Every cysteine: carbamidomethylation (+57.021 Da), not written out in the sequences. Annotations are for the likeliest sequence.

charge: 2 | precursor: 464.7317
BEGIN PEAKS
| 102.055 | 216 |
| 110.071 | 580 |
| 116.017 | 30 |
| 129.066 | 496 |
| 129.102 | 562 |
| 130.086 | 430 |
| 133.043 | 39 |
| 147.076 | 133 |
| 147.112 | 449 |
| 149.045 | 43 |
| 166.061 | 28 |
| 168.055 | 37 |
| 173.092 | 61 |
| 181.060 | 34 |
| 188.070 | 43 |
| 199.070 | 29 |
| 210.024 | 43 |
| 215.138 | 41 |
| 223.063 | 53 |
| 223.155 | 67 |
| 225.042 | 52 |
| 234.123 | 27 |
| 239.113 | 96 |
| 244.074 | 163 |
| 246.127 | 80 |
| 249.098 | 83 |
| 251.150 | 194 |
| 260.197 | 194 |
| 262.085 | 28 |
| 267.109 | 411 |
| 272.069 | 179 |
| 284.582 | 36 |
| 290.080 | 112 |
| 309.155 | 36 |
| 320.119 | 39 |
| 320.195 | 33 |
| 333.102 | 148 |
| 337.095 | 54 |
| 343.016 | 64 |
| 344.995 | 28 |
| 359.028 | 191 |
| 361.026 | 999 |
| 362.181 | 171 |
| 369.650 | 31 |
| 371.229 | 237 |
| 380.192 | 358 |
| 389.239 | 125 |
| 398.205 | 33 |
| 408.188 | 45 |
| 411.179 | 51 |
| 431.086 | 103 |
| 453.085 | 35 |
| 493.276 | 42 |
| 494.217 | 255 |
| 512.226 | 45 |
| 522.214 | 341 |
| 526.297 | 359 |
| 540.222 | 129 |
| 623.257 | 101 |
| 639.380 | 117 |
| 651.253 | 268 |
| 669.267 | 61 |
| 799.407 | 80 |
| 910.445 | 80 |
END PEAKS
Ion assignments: imm. H = 110.07, y1-H2O = 129.10, y1 = 147.11, y1-NH3 = 130.09, internal HE = 267.11, y4 = 526.30, internal LHE = 380.19, b4-H2O = 522.21, b5-H2O = 651.25, y3-H2O = 371.23, a1 = 102.06, internal LH = 251.15, y2 = 260.20, b2-H2O = 272.07, internal LHE-H2O = 362.18, b4 = 540.22, y3 = 389.24, y5 = 639.38, b2 = 290.08, internal HE-CO = 239.11, internal HE-H2O = 249.10, y6 = 799.41, internal LH-CO = 223.16, b5 = 669.27, internal CLH = 411.18, a4 = 512.23, internal LHEL = 493.28, imm. C(cam) = 133.04, y5 2+ = 320.20, a2 = 262.09
Peptide candidates:
* ECLHELK (0.99)
Mods: only the fixed ones | Formula: C39H65N11O13S | Theoretical neutral mass: 927.4484 Da | Error: +0.5 ppm | Bonds covered: 6 of 6 | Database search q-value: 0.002 | Protein match: Ketol-acid reductoisomerase (NADP(+)) (ilvC, Q9HVA2) | Order not fixed by the main ion series: none

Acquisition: The sample is from Pseudomonas aeruginosa PAO1. The sample: strain: MPAO1; extract: in-gel protease digest. The peptides come from proteins digested with chymotrypsin. Mass spectrometer: Q Exactive HF.